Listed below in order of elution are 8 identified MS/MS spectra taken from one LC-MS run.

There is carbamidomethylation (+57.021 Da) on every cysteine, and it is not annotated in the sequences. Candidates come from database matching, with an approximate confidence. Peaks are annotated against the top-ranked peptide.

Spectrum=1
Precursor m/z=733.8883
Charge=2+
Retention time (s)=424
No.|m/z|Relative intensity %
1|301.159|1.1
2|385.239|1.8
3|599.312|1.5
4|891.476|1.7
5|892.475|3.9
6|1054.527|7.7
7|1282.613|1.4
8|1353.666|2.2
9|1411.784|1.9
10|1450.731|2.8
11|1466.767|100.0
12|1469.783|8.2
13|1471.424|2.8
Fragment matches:
  1466.77 parent
  1054.53 y9
  1353.67 y12
  891.48 y8
Leading candidate: IADIYANCGITKK - 90%
Error: +1.5 ppm
Matched intensity: 81%
Stretches of unproven order: A2-I4, A6-K13

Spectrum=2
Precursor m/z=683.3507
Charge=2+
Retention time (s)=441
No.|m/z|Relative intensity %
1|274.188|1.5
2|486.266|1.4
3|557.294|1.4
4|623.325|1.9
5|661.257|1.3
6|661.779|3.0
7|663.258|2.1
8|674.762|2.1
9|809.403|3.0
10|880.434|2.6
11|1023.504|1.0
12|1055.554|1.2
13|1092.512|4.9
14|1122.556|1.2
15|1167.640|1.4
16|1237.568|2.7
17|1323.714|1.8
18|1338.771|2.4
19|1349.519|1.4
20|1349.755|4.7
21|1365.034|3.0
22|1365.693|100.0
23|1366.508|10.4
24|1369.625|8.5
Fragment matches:
  1365.69 parent
  1092.51 b9
  809.40 y6
  880.43 b7
  623.33 y5
  274.19 y2
  486.27 y4
  557.29 b5
  1122.56 y9
  1023.50 y8
Leading candidate: KDVDVWHPDVR - 90%
Error: +2.3 ppm
Matched intensity: 72%
Stretches of unproven order: K1-D2, D4-V5, P8-D9, V10-R11

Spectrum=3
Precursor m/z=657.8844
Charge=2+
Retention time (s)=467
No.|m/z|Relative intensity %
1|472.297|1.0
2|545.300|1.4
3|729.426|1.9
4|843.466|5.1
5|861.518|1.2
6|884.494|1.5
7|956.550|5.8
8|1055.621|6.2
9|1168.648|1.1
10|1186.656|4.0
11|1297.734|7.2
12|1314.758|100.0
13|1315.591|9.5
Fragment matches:
  1314.76 parent
  1055.62 y10
  956.55 y9
  843.47 y8
  1186.66 y11
  729.43 y7
  884.49 b8
  545.30 y5
  1168.65 b11
  472.30 b4
Leading candidate: KMVINALNANVK - 99%
Error: +4.0 ppm
Matched intensity: 88%
Stretches of unproven order: A6-L7, A9-V11

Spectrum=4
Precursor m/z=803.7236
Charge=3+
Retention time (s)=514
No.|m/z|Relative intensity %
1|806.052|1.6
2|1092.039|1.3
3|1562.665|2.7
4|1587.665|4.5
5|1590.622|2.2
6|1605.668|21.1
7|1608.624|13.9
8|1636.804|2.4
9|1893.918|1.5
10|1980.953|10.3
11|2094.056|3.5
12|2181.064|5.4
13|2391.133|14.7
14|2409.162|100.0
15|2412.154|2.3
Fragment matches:
  2409.16 parent
  1980.95 y16
  2181.06 y18
  1636.80 y13
  1893.92 y15
Leading candidate: NNSLSQEVQNAQHQREELER - 90%
Error: +2.5 ppm
Matched intensity: 64%
Stretches of unproven order: S3-L4, Q6-E7, V8-R20

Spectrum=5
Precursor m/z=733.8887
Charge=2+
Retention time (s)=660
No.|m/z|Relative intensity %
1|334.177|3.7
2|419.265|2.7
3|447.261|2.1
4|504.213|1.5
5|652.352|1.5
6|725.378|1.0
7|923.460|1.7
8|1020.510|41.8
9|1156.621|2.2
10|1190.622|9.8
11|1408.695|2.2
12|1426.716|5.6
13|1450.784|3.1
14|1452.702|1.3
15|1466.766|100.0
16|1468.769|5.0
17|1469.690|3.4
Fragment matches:
  1466.77 parent
  1020.51 y9
  1190.62 y11
  334.18 b3
  419.27 a4
  447.26 b4
  923.46 y8
  652.35 y12^2+
  725.38 parent-NH3^2+
Leading candidate: YLGLPSEEAFKGR - 90%
Error: +4.3 ppm
Matched intensity: 87%
Stretches of unproven order: S6-R13

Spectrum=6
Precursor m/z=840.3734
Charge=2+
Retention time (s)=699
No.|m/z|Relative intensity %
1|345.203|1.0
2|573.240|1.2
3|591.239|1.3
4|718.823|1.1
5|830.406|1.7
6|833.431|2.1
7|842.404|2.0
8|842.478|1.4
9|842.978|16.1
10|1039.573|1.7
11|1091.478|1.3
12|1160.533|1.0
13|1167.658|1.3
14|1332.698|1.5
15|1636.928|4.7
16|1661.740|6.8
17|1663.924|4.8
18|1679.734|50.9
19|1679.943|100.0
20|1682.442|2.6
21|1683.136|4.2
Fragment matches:
  1679.73 parent
  830.41 y7
  591.24 b5
  573.24 b5-H2O
  718.82 y12^2+
  1160.53 y10
Leading candidate: ENFEAMQGFHAGWR - 90%
Error: +0.7 ppm
Matched intensity: 27%
Stretches of unproven order: E1-N2, F3-E4, M6-Q7, G8-R14

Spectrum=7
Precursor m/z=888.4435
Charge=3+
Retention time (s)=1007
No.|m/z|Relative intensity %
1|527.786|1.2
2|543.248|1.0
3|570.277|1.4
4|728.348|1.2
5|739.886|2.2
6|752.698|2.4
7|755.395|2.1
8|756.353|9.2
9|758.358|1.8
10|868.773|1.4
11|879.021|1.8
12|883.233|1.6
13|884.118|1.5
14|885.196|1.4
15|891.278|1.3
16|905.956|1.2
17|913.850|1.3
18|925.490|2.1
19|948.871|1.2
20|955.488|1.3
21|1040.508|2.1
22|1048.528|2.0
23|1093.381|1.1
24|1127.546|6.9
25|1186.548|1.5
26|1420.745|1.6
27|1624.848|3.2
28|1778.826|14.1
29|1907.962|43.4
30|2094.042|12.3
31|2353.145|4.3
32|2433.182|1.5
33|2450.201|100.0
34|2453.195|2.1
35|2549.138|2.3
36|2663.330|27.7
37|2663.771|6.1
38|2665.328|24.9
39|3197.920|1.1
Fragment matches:
  2450.20 y22
  1907.96 y18
  1778.83 b17-NH3
  2094.04 y19
  756.35 b7
  1127.55 y20^2+
  2353.15 y21
  1624.85 y16
  755.40 y7
  925.49 y9
  1420.75 y14
  2433.18 y22-NH3
  1186.55 b10
  570.28 b6
  905.96 y17^2+
Leading candidate: GGVPVCWPWFGPAAQQGLPAHGFAR - 90%
Error: +2.7 ppm
Matched intensity: 69%
Stretches of unproven order: G1-V3, P12-Q16, G17-L18, P19-R25

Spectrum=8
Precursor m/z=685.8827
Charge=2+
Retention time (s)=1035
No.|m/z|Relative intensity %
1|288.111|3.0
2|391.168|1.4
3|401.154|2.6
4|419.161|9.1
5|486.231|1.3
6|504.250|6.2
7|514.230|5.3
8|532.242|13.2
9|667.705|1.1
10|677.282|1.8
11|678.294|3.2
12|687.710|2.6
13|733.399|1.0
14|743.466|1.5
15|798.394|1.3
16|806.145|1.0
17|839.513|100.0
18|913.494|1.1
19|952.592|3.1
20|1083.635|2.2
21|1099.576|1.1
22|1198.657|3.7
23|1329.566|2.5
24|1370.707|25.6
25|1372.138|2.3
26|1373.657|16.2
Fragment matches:
  839.51 y7
  532.24 b5
  419.16 b4
  504.25 a5
  514.23 b5-H2O
  1198.66 y10
  952.59 y8
  401.15 b4-H2O
  1083.64 y9
  1099.58 b10
Leading candidate: TADMIPPLLFPR - 90%
Error: +5.9 ppm
Matched intensity: 69%
Stretches of unproven order: T1-A2, P6-F10, P11-R12

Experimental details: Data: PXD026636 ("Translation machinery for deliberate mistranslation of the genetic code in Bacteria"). The sample was sourced from Escherichia coli. The study examines whether an unusual prolyl-tRNA synthetase isoform (ProRSx) and its tRNA (tRNAProA), found mainly in plant-pathogenic Streptomyces, let cells read GCU alanine codons as proline. A GFP-mCherry reporter protein was purified from Escherichia coli and analysed by mass spectrometry to detect Ala→Pro substitutions. Sample details: material: affinity-purified GFP-mCherry reporter protein; extract: trypsin and chymotrypsin digest. Cleaved with trypsin. The instrument was timsTOF Pro.